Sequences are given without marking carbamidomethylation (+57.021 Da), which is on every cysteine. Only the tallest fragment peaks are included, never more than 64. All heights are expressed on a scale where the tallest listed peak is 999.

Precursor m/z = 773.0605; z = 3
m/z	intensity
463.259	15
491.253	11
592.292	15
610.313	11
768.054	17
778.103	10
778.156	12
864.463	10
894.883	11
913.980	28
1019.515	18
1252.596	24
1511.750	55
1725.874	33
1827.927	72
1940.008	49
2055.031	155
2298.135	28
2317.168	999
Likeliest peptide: VYDLTK[+86.0368]FLEEHPGGEEVLR, 0.40; or other, 0.60
Peak labels: b4 = 491.253, b5 = 592.292, y15^2+ = 913.980, y17-NH3^2+ = 1019.515, y13 = 1511.750, y14 = 1725.874, y16 = 1940.008, y17 = 2055.031, p = 2317.168

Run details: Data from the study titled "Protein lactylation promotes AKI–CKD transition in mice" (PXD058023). Organism of origin: Mus musculus. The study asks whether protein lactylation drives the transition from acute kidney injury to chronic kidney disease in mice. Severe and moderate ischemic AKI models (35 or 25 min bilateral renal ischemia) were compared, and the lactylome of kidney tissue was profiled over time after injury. Recorded for this sample: material: kidney. The enzyme used for digestion was trypsin. Instrument | timsTOF Pro. Note that fragments of known charge are reported as if singly charged.